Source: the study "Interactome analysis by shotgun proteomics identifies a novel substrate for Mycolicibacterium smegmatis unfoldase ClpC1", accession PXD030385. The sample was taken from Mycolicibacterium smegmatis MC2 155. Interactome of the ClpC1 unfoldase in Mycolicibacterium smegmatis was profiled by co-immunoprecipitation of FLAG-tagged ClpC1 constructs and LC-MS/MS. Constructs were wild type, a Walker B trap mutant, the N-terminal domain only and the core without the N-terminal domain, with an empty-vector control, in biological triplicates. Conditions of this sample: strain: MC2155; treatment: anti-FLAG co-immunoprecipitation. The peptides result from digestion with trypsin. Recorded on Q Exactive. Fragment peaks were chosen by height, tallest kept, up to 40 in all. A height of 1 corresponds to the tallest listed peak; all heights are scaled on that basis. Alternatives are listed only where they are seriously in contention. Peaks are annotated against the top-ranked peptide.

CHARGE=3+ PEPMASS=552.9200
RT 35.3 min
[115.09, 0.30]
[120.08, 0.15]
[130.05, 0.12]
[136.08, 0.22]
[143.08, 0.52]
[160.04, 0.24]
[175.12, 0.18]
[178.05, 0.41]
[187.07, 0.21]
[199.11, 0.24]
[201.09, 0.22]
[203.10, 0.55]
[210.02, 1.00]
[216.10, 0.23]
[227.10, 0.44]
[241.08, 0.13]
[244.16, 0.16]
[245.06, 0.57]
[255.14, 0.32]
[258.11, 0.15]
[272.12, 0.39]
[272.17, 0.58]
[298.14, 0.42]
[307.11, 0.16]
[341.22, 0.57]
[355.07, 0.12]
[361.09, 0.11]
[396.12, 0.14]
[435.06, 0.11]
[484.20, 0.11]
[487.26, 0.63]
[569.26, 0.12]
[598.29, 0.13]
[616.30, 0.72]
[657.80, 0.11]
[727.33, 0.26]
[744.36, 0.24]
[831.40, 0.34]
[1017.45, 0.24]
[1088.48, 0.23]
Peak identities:
616.30  y5
487.26  y4
272.17  y2
143.08  b2
227.10  internal PE
298.14  internal EAP
272.12  b3
831.40  y7
255.14  y2-NH3
115.09  a2
727.33  y6-NH3
1017.45  y9
199.11  internal PE-CO
744.36  y6
1088.48  y10
216.10  internal SQ
201.09  internal AE
187.07  internal GE
175.12  y1
258.11  internal QE
598.29  y5-H2O
569.26  b6
484.20  internal PEAGE
657.80  y12^2
Best candidate: AAEAPEAGESQESQPR (confidence 0.99)
Chemical formula: C66H105N21O29
Precursor error: -0.3 ppm
Intensity explained: 61%
Bond coverage: 11 of 15
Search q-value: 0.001
Residues whose order the peaks leave open: P5-E6, G8-E9, S13-Q14